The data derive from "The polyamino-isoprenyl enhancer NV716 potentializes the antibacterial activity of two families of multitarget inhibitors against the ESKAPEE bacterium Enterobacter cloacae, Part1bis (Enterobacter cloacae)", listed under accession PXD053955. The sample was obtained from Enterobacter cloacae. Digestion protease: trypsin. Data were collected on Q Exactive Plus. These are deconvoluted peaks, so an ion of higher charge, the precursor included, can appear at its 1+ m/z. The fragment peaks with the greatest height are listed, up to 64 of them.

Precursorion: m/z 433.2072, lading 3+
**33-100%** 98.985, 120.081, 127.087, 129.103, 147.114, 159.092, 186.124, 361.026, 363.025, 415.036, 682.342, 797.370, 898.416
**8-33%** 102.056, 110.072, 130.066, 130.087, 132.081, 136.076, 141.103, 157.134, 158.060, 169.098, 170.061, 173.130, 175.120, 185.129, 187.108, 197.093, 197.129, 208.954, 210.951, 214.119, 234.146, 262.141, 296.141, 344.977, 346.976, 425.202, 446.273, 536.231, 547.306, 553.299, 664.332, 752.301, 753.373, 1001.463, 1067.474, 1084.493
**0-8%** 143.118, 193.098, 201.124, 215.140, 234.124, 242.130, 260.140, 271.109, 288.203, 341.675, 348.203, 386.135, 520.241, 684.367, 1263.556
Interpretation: NVWTN(deam)EKYDK 99%
Calculated mass: 1296.5986 Da | Error: +0.9 ppm | Measured neutral mass: 1296.600 Da
Identified fragments: 102.06 E immonium | 129.10 y1-H2O | 130.09 y1-NH3 | 136.08 Y immonium | 147.11 y1 | 159.09 W immonium | 186.12 a2 | 197.09 b2-NH3 | 214.12 b2 | 262.14 y2 | 341.68 y5²⁺ | 425.20 y3 | 553.30 y4 | 664.33 y5-H2O | 682.34 y5 | 797.37 y6 | 898.42 y7 | 1067.47 y8-NH3 | 1084.49 y8